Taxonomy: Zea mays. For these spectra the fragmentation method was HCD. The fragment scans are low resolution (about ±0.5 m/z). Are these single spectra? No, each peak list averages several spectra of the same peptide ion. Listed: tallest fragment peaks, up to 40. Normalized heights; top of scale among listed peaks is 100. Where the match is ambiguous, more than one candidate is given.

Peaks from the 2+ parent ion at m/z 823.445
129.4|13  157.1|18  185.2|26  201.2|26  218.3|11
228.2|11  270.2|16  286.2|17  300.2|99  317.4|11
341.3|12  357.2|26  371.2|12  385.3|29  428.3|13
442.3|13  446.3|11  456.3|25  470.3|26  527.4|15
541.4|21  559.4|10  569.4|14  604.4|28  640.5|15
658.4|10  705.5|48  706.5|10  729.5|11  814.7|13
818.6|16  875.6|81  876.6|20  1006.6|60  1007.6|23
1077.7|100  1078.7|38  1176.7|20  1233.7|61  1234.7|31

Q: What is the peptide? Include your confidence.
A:
#1 LADIGVAMGITGTEVAK: 99%

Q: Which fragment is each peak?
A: 1077.7 = y11, 300.2 = b3, 875.6 = y9, 1233.7 = y13, 1006.6 = y10, 705.5 = y7, 1078.7 = y11 isotope, 1234.7 = y13 isotope, 385.3 = a4, 604.4 = y6, 201.2 = y2-NH3, 470.3 = b5, 185.2 = b2, 1007.6 = y10 isotope, 541.4 = a6, 1176.7 = y12, 876.6 = y9 isotope, 157.1 = a2, 818.6 = y8, 640.5 = b7, 569.4 = b6, 814.7 = precursor-H2O++, 428.3 = y4-H2O, 442.3 = a5, 317.4 = y3, 446.3 = y4, 218.3 = y2, 706.5 = y7 isotope

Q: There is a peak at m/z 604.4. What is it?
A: The annotation at m/z 604.4 is y6, which stands for the last 6 residues (GTEVAK), charge 1+.